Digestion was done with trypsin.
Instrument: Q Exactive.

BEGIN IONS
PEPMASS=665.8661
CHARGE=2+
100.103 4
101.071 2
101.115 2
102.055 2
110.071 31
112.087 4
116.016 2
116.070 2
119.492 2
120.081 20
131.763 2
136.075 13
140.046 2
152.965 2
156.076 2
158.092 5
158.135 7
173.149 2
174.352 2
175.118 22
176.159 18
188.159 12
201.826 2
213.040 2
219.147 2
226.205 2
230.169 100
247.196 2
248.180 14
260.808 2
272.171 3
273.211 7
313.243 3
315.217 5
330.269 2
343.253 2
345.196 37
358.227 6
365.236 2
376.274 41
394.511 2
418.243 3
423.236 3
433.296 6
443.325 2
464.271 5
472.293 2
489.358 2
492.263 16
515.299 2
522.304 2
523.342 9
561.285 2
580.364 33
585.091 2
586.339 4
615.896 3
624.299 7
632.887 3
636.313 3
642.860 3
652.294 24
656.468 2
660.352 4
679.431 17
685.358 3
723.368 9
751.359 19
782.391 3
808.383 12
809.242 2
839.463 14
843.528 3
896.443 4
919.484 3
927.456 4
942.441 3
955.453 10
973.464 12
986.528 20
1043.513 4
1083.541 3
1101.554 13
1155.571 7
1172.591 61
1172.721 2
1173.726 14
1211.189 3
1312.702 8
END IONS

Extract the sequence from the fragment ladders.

Precursor m/z = 665.8661, charge = 2+, neutral mass = 1329.718 Da.

The y-ion series, read from the C-terminus, with a start of 19.018 (water plus a proton):
y1 376.274: +357.256 = K(+229.16)
y2 523.342: +147.068 = F
y3 580.364: +57.022 = G
y4 679.431: +99.067 = V
y5 839.463: +160.032 = C(+57.02)
y6 986.528: +147.065 = F
Subtract the last y ion from the whole peptide (MH+): 344.20 = D with the terminal +229.16

Start at 1.007 (a proton) and follow the b series from the N-terminus:
b1 345.196: +344.189 = D with the terminal +229.16
b2 492.263: +147.067 = F
b3 652.294: +160.031 = C(+57.02)
b4 751.359: +99.065 = V
b5 808.383: +57.024 = G
b6 955.453: +147.070 = F
Going from the last b ion to the whole peptide (MH+ minus water): 357.26 = K(+229.16)

Match = (tmt)-DFC(cam)VGFK(tmt), mass (calc.) = 1329.716 Da.

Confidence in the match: secure
Fragment assignments:
m/z 120.08: immonium F
m/z 230.17: whole tag
m/z 345.20: b1
m/z 376.27: y1
m/z 464.27: a2
m/z 492.26: b2
m/z 523.34: y2
m/z 580.36: y3
m/z 624.30: a3
m/z 652.29: b3
m/z 679.43: y4
m/z 723.37: a4
m/z 751.36: b4
m/z 808.38: b5
m/z 839.46: y5
m/z 927.46: a6
m/z 955.45: b6
m/z 986.53: y6